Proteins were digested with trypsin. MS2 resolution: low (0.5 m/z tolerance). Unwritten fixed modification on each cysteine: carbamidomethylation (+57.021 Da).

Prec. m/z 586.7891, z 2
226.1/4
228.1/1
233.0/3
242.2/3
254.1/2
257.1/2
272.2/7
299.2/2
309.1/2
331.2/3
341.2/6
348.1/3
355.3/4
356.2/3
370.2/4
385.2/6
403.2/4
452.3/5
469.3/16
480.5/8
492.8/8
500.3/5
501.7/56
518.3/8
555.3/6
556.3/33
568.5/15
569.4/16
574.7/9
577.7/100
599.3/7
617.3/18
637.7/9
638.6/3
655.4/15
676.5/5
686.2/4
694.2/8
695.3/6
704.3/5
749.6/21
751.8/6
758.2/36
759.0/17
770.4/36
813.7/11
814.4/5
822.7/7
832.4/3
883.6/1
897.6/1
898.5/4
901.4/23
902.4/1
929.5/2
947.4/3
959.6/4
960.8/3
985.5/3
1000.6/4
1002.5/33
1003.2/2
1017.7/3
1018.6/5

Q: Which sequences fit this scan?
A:
1. GITMDVSQDAK[Label:13C(6)15N(2)] [99%]

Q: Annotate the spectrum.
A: y2 (226.1), b3-H2O (254.1), b3 (272.2), y3 (341.2), b4-H2O (385.2), b4 (403.2), y4-NH3 (452.3), y4 (469.3), y9-H2O^2 (492.8), b5-H2O (500.3), y9^2 (501.7), b5 (518.3), y5 (556.3), precursor-H2O^2 (577.7), b6-H2O (599.3), b6 (617.3), y6 (655.4), b7 (704.3), y7 (770.4), b8-H2O (814.4), b8 (832.4), y8 (901.4), y8 iso1 (902.4), b9-H2O (929.5), b9 (947.4), y9-NH3 (985.5), b10-H2O (1000.6), y9 (1002.5), b10 (1018.6)